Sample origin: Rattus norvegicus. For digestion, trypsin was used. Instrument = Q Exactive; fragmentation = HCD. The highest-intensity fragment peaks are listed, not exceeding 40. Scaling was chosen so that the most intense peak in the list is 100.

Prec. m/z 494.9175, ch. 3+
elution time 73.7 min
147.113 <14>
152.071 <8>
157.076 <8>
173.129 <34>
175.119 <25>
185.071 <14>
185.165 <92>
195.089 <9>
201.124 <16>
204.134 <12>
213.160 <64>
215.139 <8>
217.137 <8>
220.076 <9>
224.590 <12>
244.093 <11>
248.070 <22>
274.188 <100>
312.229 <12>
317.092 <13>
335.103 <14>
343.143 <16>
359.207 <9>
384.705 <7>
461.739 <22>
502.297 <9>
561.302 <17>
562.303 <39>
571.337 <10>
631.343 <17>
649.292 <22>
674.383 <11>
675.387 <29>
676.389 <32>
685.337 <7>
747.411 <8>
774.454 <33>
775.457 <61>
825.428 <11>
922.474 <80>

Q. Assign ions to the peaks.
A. a2+ = 173.129, y1+ = 175.119, b2+ = 201.124, y2+ = 274.188, int(SC(cam)S-H2O) = 317.092, int(SC(cam)S) = 335.103, b3-H2O+ = 343.143, y6++ = 384.705, y8++ = 461.739, y4+ = 502.297, y5+ = 631.343, int(PGHELD) = 649.292, y12++ = 685.337, y7+ = 825.428, y8+ = 922.474

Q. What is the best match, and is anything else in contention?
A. LSC(cam)SLPGHELDVR
P(correct): 0.99

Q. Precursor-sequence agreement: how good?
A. The calculated m/z is 494.9172, so the error is +0.7 ppm.